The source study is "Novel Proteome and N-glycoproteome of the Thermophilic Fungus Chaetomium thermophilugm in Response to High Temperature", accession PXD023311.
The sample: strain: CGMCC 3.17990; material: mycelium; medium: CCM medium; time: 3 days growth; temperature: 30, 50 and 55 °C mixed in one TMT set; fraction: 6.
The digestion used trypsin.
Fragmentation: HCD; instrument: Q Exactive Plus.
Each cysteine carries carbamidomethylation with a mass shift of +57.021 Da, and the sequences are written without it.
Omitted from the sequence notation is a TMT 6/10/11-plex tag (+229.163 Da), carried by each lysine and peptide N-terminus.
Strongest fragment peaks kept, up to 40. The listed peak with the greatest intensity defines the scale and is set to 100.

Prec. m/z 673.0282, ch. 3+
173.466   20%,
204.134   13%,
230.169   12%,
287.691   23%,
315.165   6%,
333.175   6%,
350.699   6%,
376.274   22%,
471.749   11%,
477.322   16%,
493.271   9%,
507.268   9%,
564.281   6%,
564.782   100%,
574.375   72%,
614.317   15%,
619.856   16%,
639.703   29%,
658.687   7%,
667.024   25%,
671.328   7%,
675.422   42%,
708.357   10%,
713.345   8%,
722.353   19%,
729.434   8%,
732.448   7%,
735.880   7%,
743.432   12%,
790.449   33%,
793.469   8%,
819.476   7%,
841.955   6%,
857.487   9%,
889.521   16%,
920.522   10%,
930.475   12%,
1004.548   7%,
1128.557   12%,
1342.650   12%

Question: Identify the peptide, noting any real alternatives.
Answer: RGQEGQGADVDTPTK
Conf.: very strong

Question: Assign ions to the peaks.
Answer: 376.274 -> y1, 477.322 -> y2, 574.375 -> y3, 287.691 -> y3^2+, 675.422 -> y4, 790.449 -> y5, 889.521 -> y6, 1004.548 -> y7, 350.699 -> b4^2+, 471.749 -> b7^2+, 507.268 -> b8^2+, 1128.557 -> b9, 564.782 -> b9^2+, 614.317 -> b10^2+, 1342.650 -> b11, 722.353 -> b12^2+, 713.345 -> b12-H2O^2+, 667.024 -> prec-H2O^3+, 230.169 -> intact tag